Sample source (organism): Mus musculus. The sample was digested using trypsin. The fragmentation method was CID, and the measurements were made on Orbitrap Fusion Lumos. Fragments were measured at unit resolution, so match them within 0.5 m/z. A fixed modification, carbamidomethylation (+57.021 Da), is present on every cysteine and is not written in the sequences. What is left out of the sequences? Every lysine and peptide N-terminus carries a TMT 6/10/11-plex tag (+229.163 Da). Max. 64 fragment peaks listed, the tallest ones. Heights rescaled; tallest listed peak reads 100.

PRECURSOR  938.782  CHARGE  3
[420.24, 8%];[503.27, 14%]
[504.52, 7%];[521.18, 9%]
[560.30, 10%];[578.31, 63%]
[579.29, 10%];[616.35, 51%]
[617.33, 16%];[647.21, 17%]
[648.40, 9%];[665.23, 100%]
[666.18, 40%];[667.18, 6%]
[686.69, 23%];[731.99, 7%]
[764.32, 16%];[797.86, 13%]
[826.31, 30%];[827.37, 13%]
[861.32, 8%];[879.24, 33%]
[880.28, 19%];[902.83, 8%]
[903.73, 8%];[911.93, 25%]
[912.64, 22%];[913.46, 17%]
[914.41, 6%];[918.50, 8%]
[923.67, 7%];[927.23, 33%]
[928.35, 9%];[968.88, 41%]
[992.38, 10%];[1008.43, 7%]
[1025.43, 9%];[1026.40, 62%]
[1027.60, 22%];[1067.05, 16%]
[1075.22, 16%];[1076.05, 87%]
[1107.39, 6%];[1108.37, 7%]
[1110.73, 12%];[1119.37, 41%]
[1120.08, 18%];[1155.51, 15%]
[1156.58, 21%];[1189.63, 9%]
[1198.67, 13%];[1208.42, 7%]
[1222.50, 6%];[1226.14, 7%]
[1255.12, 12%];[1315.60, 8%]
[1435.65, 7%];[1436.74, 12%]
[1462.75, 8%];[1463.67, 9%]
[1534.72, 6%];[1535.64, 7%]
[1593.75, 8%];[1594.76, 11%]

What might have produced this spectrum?
ASDLPLSIECFMNDIDVSGTMNR (very high, 99%)

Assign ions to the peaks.
665.23 = y6 | 578.31 = y5 | 1026.40 = b8 or b16^2 | 616.35 = b4 | 1119.37 = b18^2 | 968.88 = b15^2 | 666.18 = y6 isotope | 879.24 = y8 | 826.31 = b6 | 911.93 = b14^2 | 1156.58 = y20^2 | 880.28 = y8 isotope | 647.21 = y6-H2O | 764.32 = y7 | 617.33 = b4 isotope | 1155.51 = b9 | 503.27 = b3 | 797.86 = b12^2 | 827.37 = b6 isotope | 579.29 = y5 isotope | 560.30 = y5-H2O | 992.38 = y9 | 648.40 = y6-H2O isotope | 521.18 = y4 | 902.83 = b14-H2O^2 | 420.24 = y3 | 1315.60 = b10 | 861.32 = y8-H2O | 1462.75 = b11 | 1593.75 = b12 | 731.99 = b11^2 | 1008.43 = b8-H2O | 1107.39 = y10

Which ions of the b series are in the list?
b3, b4, b6, b9, b10, b11, b12, b14, b15 and b18.

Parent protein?
Heat shock 70 kDa protein 4 (Hspa4, Q61316), residues 281 to 303.